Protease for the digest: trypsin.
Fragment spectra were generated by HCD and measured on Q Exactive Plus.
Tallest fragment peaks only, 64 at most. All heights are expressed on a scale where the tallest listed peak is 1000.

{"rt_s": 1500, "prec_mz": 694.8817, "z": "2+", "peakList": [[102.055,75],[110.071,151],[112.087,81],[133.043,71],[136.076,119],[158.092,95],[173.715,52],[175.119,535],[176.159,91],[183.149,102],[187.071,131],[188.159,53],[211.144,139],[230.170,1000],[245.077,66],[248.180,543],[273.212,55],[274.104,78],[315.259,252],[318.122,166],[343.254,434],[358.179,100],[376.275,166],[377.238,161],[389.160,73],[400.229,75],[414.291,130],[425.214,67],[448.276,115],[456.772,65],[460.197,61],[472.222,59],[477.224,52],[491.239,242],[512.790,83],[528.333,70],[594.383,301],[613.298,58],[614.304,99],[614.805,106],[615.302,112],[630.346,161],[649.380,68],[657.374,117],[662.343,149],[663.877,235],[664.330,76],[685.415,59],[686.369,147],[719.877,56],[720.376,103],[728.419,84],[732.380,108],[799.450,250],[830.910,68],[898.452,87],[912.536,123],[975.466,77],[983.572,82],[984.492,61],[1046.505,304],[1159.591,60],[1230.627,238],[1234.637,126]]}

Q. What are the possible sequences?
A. [TMT6plex]-IANEAAIAAC[Carbamidomethyl]R
Estimated confidence: very high
Runners-up: -

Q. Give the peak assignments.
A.
whole tag 230.170
y1 175.119
b1 343.254
y10 1046.505
a1 315.259
b6 799.450
y2-NH3 318.122
p-NH3^2 686.369
b2 414.291
b7 912.536
b4 657.374
y7 732.380
y7-NH3^2 358.179
y1-NH3 158.092
b5 728.419
b8 983.572
imm R-NH3 112.087
y9 975.466
imm E 102.055
y3-NH3 389.160
imm C(cam) 133.043
b3 528.333
y4-NH3 460.197
y4 477.224

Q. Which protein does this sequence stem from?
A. Aspartoacylase (E8L03_20120, A0ABX6NN76), residues 52 to 62; number of other genes with the same peptide: 1.

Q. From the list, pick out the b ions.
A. b1, b2, b3, b4, b5, b6, b7 and b8.

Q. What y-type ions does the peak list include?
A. y1, y4, y7, y9 and y10.